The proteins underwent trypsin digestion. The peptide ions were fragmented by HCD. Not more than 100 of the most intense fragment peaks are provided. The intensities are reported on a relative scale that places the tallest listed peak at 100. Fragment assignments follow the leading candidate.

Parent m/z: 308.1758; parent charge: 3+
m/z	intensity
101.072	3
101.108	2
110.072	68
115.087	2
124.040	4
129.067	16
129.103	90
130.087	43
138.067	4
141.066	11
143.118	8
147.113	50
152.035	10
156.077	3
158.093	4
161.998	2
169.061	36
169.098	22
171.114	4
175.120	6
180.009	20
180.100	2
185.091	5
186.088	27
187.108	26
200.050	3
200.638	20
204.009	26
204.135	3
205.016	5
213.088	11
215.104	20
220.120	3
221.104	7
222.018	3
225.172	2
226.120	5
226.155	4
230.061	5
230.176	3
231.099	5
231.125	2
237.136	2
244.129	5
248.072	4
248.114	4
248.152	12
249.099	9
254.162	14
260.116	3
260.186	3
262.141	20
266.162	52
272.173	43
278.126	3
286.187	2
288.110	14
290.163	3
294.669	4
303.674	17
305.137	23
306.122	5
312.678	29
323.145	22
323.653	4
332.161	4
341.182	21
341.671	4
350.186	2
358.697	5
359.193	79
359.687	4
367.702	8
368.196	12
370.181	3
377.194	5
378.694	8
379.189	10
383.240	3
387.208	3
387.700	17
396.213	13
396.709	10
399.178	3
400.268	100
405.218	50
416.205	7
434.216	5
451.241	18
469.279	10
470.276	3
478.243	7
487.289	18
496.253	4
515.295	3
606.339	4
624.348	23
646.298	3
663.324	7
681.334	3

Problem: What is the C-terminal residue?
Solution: That is lysine (K).

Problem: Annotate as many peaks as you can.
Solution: 101.072 (imm Q), 101.108 (imm K), 110.072 (imm H), 129.103 (y1-H2O), 130.087 (y1-NH3), 143.118 (a2), 147.113 (y1), 171.114 (b2), 180.100 (y3(2+)), 244.129 (y2-H2O), 262.141 (y2), 303.674 (y5-H2O(2+)), 312.678 (y5(2+)), 323.145 (int(GQH)), 341.182 (y3-H2O), 359.193 (y3), 367.702 (y6-H2O(2+)), 368.196 (y6-NH3(2+)), 396.213 (y7-H2O(2+)), 396.709 (y7-NH3(2+)), 405.218 (y7(2+)), 451.241 (int(GQHK)), 469.279 (y4-H2O), 478.243 (int(HKPD)), 487.289 (y4), 606.339 (y5-H2O), 624.348 (y5)

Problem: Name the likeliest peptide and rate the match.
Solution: IGQHKPDK - 99%

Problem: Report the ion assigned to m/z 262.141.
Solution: You are looking at y2 at m/z 262.141, which corresponds to the last 2 residues (DK), charge 1+.

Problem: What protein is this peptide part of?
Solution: Acyl-CoA synthetase short-chain family member 3, mitochondrial (ACSS3, Q9H6R3), residues 244 to 251.